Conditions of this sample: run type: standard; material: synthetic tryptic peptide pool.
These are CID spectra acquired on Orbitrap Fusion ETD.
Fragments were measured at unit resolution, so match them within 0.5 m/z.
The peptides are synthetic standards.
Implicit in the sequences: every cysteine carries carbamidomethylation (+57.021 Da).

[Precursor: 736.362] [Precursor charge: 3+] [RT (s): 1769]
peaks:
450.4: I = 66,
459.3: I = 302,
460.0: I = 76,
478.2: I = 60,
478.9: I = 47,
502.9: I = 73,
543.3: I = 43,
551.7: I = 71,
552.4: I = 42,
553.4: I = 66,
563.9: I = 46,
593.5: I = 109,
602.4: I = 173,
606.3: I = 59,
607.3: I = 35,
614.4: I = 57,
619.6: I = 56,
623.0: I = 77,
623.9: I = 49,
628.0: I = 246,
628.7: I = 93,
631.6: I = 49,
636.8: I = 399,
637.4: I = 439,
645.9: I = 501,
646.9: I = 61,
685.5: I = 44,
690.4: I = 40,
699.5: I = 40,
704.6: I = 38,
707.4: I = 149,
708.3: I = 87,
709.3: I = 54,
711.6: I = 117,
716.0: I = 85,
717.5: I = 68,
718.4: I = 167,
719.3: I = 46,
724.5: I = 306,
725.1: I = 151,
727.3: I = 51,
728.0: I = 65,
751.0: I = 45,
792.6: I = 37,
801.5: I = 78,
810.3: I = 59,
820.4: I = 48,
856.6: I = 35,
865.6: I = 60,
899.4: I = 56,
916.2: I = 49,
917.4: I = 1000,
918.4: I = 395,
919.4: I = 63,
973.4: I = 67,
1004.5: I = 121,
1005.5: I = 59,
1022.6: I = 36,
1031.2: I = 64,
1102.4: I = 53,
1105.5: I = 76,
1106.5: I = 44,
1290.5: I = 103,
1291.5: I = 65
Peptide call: ANLHM(ox)NLYETSPLTQTTEK
ID confidence: 99%
Calculated monoisotopic mass: 2206.0576 Da
Bonds covered: 9 of 18
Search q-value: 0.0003
Observed mass: 2206.064 Da
Stretches of unproven order: A1-L7, T16-K19
Interpreted peaks: 478.2 [y4+] | 606.3 [y5+] | 707.4 [y6+] | 820.4 [y7+] | 917.4 [y8+] | 459.3 [y8++] | 1004.5 [y9+] | 502.9 [y9++] | 1105.5 [y10+] | 553.4 [y10++] | 699.5 [y12++] | 810.3 [b7+] | 973.4 [b8+] | 1102.4 [b9+] | 551.7 [b9++] | 602.4 [b10++] | 1290.5 [b11+] | 645.9 [b11++] | 801.5 [b14++] | 899.4 [y8-H2O+] | 593.5 [b10-H2O++] | 636.8 [b11-H2O++] | 708.3 [y6+ isotope] | 918.4 [y8+ isotope] | 1005.5 [y9+ isotope] | 1106.5 [y10+ isotope] | 1291.5 [b11+ isotope]